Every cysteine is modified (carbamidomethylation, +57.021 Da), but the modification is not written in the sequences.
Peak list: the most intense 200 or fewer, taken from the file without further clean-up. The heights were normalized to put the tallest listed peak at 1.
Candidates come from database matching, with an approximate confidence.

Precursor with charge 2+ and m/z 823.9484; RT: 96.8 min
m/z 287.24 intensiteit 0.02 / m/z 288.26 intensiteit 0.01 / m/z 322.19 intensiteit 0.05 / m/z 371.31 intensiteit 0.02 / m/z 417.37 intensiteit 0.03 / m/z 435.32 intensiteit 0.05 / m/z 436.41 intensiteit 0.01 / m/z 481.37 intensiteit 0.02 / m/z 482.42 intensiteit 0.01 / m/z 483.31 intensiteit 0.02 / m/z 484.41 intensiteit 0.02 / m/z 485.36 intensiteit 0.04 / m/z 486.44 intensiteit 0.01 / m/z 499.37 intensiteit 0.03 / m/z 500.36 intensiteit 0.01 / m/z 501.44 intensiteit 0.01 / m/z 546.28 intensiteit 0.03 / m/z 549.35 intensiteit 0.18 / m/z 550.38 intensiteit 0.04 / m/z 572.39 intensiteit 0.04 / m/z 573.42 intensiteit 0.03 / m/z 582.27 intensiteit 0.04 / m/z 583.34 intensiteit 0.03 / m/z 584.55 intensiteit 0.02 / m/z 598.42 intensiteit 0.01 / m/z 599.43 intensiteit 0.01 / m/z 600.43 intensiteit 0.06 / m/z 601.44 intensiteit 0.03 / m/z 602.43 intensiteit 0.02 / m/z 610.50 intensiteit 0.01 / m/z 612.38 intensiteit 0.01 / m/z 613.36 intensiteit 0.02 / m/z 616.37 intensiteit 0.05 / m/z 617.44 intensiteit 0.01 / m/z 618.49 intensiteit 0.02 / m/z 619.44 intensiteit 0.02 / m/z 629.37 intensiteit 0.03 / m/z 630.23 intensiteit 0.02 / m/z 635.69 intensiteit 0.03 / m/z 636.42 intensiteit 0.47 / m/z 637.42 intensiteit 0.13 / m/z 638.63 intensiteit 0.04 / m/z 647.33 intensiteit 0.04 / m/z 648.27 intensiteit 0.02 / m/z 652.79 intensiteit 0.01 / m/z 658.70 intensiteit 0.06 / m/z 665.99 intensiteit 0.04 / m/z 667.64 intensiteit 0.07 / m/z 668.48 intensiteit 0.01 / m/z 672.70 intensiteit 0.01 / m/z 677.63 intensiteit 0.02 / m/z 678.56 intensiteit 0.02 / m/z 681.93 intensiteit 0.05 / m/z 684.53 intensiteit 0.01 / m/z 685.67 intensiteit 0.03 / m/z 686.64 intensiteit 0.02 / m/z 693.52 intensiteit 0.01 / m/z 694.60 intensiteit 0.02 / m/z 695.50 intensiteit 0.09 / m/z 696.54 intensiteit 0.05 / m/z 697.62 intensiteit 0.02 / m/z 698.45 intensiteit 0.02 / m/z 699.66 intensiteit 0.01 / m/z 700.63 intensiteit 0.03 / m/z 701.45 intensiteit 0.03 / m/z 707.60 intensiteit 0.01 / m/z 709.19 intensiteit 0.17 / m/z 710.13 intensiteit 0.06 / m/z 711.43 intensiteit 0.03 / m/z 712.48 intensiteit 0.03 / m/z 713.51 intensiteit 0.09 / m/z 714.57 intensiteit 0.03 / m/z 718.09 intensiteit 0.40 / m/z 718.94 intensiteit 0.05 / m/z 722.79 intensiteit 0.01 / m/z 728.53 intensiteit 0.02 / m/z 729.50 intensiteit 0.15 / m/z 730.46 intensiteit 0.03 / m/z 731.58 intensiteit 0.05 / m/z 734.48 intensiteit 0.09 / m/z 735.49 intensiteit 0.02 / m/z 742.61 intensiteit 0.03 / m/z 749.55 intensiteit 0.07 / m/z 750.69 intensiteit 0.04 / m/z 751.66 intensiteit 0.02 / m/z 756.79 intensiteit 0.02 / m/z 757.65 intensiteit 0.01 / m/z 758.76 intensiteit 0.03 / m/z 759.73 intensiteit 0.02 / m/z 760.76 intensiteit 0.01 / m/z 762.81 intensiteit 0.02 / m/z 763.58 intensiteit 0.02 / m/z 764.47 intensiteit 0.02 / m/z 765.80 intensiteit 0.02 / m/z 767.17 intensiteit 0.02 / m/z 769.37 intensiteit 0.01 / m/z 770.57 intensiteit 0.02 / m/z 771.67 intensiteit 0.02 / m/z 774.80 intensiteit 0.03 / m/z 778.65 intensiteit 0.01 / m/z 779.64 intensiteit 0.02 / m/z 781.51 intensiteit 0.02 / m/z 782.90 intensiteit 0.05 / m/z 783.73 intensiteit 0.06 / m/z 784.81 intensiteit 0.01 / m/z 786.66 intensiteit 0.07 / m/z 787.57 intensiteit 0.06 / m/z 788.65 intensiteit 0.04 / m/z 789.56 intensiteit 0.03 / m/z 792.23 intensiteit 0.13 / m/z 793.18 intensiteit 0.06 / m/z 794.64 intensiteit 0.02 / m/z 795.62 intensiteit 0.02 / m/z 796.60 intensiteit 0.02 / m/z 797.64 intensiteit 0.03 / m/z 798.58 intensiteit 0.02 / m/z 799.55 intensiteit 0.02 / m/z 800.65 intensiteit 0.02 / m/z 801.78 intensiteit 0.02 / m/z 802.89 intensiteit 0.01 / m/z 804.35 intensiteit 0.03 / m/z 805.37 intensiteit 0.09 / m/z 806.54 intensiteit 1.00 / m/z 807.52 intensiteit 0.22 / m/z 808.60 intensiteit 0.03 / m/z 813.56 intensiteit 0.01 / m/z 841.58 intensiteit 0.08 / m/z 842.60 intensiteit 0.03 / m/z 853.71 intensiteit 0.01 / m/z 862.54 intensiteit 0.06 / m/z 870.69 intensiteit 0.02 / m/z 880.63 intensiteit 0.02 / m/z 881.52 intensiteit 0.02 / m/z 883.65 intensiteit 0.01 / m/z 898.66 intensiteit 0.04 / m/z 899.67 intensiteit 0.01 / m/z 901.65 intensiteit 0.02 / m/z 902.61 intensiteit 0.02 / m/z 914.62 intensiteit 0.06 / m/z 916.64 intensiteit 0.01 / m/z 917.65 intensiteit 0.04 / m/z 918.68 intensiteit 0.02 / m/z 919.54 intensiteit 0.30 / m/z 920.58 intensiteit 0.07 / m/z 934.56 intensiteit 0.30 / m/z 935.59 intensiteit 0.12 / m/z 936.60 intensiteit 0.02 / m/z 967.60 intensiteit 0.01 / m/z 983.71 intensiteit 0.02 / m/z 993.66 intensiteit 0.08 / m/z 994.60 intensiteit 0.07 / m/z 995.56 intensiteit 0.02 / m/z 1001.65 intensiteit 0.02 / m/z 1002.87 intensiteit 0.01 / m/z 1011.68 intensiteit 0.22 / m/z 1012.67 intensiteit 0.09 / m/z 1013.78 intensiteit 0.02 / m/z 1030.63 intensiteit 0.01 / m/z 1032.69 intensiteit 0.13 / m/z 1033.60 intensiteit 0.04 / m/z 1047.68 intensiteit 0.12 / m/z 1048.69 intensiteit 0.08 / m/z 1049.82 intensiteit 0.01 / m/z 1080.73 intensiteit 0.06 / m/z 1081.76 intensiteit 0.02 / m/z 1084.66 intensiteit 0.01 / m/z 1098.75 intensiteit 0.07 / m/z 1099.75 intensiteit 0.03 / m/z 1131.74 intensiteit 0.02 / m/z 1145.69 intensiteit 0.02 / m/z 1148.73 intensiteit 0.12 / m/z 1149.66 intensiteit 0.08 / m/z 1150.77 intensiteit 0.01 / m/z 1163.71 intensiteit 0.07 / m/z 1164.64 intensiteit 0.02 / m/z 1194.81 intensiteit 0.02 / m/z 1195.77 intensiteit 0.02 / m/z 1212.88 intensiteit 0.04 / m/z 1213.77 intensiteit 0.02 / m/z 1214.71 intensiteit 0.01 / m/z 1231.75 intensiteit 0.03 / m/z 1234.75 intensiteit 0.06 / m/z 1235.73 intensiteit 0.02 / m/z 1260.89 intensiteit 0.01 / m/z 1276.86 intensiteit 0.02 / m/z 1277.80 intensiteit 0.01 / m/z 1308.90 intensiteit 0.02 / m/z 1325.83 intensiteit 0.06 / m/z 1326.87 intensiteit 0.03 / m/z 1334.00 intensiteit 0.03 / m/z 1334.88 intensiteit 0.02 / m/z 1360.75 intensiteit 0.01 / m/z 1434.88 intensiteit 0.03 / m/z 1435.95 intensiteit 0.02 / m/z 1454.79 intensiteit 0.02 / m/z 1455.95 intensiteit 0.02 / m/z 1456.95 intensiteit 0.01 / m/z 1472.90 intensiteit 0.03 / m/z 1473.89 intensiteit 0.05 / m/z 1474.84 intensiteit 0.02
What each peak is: 322.19 -> y2 +M[Oxidation]R; 435.32 -> y3 +L; 549.35 -> y4 +N; 636.42 -> y5 +S; 749.55 -> y6 +L; 806.54 -> y7 +G; 934.56 -> y8 +Q; 1047.68 -> y9 +L; 1148.73 -> y10 +T; 1434.88 -> y13 +TGQ; 718.09 -> y13 2+; 499.37 -> b5; 600.43 -> b6 +T; 713.51 -> b7 +L; 841.58 -> b8 +Q; 898.66 -> b9 +G; 1011.68 -> b10 +L; 1098.75 -> b11 +S; 1212.88 -> b12 +N; 1325.83 -> b13 +L; 1472.90 -> b14 +M[Oxidation]; 709.19 -> y13-H2O 2+; 481.37 -> b5-H2O; 695.50 -> b7-H2O; 993.66 -> b10-H2O; 1080.73 -> b11-H2O; 1194.81 -> b12-H2O; 572.39 -> a6; 983.71 -> a10; 436.41 -> y3 13C; 500.36 -> b5 13C; 550.38 -> y4 13C; 601.44 -> b6 13C; 637.42 -> y5 13C; 714.57 -> b7 13C; 807.52 -> y7 13C; 842.60 -> b8 13C; 899.67 -> b9 13C; 935.59 -> y8 13C; 1012.67 -> b10 13C; 1048.69 -> y9 13C; 1099.75 -> b11 13C; 1149.66 -> y10 13C; 1213.77 -> b12 13C; 1326.87 -> b13 13C; 1435.95 -> y13 13C
Peptide: VITGQTLQGLSNLM[Oxidation]R
Confidence: 99%
Modified residues: oxidation on M14 | Formula: C69H123N21O23S | Monoisotopic mass: 1645.8821 Da | Intensity explained: 52% | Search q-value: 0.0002 | From protein: Matrix-remodeling-associated protein 5 (MXRA5, Q9NR99) | Location: 117-131 | Observed mass: 1645.882 Da | Residues whose order the peaks leave open: V1-I2, T3-Q5

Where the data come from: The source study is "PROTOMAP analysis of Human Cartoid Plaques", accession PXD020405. Taxonomy: Homo sapiens. Sample details: material: carotid atherosclerotic plaque tissue; clinical group: carotid atherosclerosis; method: SDS-PAGE in-gel tryptic digest, label-free LC-MS/MS; fraction: gel band 5. For digestion, trypsin was used. Fragmentation was carried out by CID. Expect fragment mass errors of up to 0.5 m/z.